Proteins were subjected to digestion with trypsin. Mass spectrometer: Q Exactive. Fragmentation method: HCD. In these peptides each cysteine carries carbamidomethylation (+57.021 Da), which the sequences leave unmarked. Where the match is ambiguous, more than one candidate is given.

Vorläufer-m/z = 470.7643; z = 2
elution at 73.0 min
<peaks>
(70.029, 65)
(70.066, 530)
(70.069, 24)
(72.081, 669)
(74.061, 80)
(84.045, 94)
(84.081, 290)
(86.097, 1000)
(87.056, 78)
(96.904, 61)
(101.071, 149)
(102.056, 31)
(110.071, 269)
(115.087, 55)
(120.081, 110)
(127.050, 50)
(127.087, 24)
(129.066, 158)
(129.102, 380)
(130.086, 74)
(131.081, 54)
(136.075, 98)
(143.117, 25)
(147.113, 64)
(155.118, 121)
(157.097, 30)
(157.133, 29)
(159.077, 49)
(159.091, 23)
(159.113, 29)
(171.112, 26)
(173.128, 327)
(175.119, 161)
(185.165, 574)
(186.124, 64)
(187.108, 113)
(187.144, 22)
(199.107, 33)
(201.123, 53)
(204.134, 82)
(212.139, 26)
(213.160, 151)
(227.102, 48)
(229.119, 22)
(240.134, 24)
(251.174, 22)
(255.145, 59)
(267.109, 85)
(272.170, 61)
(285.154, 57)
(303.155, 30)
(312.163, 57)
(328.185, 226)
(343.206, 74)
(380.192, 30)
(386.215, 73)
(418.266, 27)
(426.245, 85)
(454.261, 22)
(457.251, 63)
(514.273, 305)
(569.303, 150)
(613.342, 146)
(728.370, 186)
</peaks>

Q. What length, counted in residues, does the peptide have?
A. Residues: 10.

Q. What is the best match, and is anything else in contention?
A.
  VLDVGAGPGR, 98%

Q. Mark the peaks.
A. 175.119 = y1, 386.215 = y4, 457.251 = y5, 514.273 = y6, 613.342 = y7, 728.370 = y8, 213.160 = b2, 328.185 = b3, 312.163 = y3-NH3, 185.165 = a2, 101.071 = int GA-CO, 129.066 = int GA, 129.102 = int VG-CO, 157.097 = int VG, 201.123 = int LD-CO, 229.119 = int LD, 285.154 = int VGAG, 70.066 = imm. P, 72.081 = imm. V, 86.097 = imm. L/I

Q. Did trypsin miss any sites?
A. None present.

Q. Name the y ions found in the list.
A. y1, y4, y5, y6, y7 and y8.

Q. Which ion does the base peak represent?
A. The peak at m/z 86.097 comes from imm. L/I, that is, the immonium ion of leucine or isoleucine.